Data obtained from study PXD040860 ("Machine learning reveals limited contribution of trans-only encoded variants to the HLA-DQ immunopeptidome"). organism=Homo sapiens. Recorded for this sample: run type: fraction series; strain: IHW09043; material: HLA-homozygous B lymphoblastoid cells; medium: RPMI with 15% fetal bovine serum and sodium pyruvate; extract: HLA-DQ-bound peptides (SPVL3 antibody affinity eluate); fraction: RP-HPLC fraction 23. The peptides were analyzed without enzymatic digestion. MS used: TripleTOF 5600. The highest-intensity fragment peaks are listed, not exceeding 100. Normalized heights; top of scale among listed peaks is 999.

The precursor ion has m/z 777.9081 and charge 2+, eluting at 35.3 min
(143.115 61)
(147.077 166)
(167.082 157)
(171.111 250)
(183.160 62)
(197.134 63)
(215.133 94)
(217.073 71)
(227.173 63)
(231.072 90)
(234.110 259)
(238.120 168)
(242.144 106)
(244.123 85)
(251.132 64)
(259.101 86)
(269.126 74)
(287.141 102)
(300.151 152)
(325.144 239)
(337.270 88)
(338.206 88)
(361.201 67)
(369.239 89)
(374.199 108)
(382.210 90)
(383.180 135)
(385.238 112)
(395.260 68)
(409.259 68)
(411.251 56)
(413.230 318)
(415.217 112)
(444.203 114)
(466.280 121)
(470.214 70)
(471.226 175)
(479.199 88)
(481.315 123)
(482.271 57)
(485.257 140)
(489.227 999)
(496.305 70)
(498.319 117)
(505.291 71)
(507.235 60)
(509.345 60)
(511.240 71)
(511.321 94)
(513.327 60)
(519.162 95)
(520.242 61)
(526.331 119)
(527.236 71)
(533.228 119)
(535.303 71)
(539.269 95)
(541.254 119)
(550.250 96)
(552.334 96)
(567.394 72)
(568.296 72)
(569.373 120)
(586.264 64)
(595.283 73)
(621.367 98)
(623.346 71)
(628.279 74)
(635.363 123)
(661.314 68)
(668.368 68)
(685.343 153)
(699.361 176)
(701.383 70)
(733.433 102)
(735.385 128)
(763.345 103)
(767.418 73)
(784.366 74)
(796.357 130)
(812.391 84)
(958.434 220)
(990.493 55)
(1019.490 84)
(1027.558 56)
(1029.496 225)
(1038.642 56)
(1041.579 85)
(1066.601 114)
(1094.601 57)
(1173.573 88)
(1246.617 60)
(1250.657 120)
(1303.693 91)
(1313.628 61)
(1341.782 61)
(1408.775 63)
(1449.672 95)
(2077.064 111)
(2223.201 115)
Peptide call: GLELLASGDPLPSASQ (secure, 99%)
Calculated monoisotopic mass: 1553.7937 Da | Error: +5.1 ppm | Share of listed intensity explained: 36% | Bond coverage: 10 of 15 | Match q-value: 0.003 | Protein match: Amino acid transporter heavy chain SLC3A2 (SLC3A2, P08195) | Protein positions: 48-63 | Organism: Homo sapiens
Fragment ions:
- a_2, 143.115
- y_1, 147.077
- b_2, 171.111
- y_2, 234.110
- y_3-H2O, 287.141
- b_3, 300.151
- a_4, 385.238
- b_4, 413.230
- y_5-H2O, 471.226
- y_5, 489.227
- a_5, 498.319
- b_5, 526.331
- y_7, 699.361
- y_8-H2O, 796.357
- y_10, 958.434
- y_11, 1029.496
- b_11, 1066.601
- b_13, 1250.657
- b_14-H2O, 1303.693
- b_15, 1408.775